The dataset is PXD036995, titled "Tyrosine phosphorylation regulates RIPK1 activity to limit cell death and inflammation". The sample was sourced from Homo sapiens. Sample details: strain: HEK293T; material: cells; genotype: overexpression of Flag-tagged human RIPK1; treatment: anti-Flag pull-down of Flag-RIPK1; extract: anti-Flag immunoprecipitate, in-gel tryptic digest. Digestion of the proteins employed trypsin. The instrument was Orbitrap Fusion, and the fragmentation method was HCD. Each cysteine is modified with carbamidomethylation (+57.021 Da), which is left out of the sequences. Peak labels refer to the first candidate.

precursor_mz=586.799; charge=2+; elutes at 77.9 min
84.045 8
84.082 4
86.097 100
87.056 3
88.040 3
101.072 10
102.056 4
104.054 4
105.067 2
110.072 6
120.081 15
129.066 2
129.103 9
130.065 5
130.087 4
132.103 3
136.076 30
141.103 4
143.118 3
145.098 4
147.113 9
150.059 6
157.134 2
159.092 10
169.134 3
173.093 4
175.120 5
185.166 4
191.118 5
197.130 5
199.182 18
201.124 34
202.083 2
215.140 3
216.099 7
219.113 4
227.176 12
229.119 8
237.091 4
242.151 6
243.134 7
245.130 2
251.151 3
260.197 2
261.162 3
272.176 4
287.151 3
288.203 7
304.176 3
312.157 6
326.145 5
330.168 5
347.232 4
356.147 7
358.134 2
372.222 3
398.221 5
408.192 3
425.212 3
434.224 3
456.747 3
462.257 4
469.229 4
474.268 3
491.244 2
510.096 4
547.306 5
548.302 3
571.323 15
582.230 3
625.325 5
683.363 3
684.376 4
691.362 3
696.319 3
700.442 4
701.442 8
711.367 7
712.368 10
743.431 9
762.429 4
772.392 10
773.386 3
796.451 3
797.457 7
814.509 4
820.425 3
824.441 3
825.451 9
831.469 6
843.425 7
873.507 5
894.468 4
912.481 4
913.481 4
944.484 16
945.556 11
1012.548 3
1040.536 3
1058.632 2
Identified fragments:
84.08: Imm-K-NH3
86.10: Imm-L/I
88.04: a1
120.08: Imm-F
129.10: y1-H2O
130.09: y1-NH3
136.08: Imm-Y
147.11: y1
201.12: a2
229.12: b2
260.20: y2
312.16: b3-H2O
330.17: b3
347.23: y3
462.26: y4
625.33: y5
772.39: y6
843.43: y7
944.48: y8
1040.54: y9-NH3
Candidates:
1. DITAFYDSLK: almost certain, 99%
Matched intensity: 42%
Source protein: Serine/threonine-protein kinase ATR (ATR, Q13535)
Residues: 1815-1824
Neutral mass: 1171.583 Da